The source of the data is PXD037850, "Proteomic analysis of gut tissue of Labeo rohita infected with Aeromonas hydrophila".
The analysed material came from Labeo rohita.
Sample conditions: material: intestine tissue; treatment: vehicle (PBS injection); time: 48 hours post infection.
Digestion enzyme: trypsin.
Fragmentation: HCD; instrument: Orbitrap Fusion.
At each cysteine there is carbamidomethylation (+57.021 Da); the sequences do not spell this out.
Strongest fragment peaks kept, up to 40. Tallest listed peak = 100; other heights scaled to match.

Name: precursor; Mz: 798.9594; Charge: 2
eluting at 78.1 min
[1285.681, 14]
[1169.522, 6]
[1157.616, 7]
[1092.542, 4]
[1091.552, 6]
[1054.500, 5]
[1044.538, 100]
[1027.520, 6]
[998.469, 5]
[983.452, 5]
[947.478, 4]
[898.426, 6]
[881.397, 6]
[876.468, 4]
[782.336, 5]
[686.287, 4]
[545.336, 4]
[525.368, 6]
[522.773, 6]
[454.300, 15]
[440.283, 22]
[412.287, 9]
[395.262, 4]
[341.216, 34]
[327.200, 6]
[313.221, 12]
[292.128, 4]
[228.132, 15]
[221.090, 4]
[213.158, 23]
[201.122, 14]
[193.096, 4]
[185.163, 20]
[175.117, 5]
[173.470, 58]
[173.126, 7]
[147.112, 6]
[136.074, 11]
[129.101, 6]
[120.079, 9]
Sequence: VLVGAIPSSNNWIVK (confident)
Chemical formula: C74H121N19O20 | Theoretical neutral mass: 1595.9035 Da | Precursor error: +0.5 ppm | Share of listed intensity explained: 57% | Backbone bonds with an ion: 7 of 14 | Cleavage: one end was not made by the enzyme
Fragment matches:
[1285.681, 14] y12
[1169.522, 6] none
[1157.616, 7] y10
[1092.542, 4] none
[1091.552, 6] none
[1054.500, 5] none
[1044.538, 100] y9
[1027.520, 6] y9-17
[998.469, 5] none
[983.452, 5] none
[947.478, 4] y8
[898.426, 6] none
[881.397, 6] none
[876.468, 4] none
[782.336, 5] none
[686.287, 4] int PSSNNW
[545.336, 4] y4
[525.368, 6] none
[522.773, 6] y9^2+
[454.300, 15] none
[440.283, 22] b5
[412.287, 9] a5
[395.262, 4] none
[341.216, 34] int LVGA
[327.200, 6] none
[313.221, 12] none
[292.128, 4] none
[228.132, 15] int VGA
[221.090, 4] none
[213.158, 23] b2
[201.122, 14] none
[193.096, 4] none
[185.163, 20] a2
[175.117, 5] none
[173.470, 58] none
[173.126, 7] none
[147.112, 6] y1
[136.074, 11] none
[129.101, 6] y1-18
[120.079, 9] none